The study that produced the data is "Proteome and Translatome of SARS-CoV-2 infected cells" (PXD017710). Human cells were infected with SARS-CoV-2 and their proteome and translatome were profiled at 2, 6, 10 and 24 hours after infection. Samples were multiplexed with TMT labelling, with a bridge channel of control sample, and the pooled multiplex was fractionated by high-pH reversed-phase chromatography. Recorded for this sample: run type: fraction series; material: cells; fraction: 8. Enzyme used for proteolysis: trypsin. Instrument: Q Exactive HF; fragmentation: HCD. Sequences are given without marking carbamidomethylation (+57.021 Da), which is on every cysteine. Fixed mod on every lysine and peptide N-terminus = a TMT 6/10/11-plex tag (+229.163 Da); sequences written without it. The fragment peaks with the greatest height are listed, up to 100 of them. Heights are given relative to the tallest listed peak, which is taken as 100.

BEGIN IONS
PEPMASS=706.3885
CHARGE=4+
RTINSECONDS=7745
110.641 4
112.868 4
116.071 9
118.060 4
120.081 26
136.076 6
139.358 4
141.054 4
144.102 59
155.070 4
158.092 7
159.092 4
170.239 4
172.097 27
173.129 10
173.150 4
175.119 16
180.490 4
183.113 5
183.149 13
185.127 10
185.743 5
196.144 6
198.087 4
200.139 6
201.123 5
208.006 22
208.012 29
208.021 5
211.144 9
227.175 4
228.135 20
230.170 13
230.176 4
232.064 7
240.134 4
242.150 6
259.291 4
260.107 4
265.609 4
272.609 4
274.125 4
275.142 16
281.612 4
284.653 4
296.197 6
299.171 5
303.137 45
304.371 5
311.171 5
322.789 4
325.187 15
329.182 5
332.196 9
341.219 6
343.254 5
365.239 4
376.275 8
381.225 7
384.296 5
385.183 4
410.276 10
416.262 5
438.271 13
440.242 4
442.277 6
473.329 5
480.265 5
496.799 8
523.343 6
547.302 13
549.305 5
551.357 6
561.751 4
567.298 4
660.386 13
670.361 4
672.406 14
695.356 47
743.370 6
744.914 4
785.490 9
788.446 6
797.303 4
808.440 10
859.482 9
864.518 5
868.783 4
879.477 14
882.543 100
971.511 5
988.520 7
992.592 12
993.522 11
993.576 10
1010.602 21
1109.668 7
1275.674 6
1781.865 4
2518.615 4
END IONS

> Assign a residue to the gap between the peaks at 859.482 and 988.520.
The residue mass of glutamate (E) is 129.043, which matches the gap of 129.038.

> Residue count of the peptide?
Its length is 23 residues.

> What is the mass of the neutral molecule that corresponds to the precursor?
Take the m/z, subtract 1.00728, multiply what remains by 4, and you get 2821.525 Da.

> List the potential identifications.
YSSQLANLQSLLSSLEAQLMQIR (0.99)

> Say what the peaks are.
| m/z | ion |
|---|---|
| 175.119 | y1 |
| 416.262 | y3 |
| 547.302 | y4 |
| 660.386 | y5 |
| 788.446 | y6 |
| 859.482 | y7 |
| 988.520 | y8 |
| 1275.674 | y11 |
| 480.265 | b2 |
| 567.298 | b3 |
| 695.356 | b4 |
| 808.440 | b5 |
| 879.477 | b6 |
| 993.522 | b7 |
| 158.092 | y1-NH3 |
| 365.239 | a1 |
| 136.076 | imm Y |
| 230.170 | whole tag |

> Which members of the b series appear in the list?
b2, b3, b4, b5, b6 and b7.

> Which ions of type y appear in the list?
y1, y3, y4, y5, y6, y7, y8 and y11.

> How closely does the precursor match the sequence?
That is an error of +1.4 ppm, since the calculated m/z is 706.3875.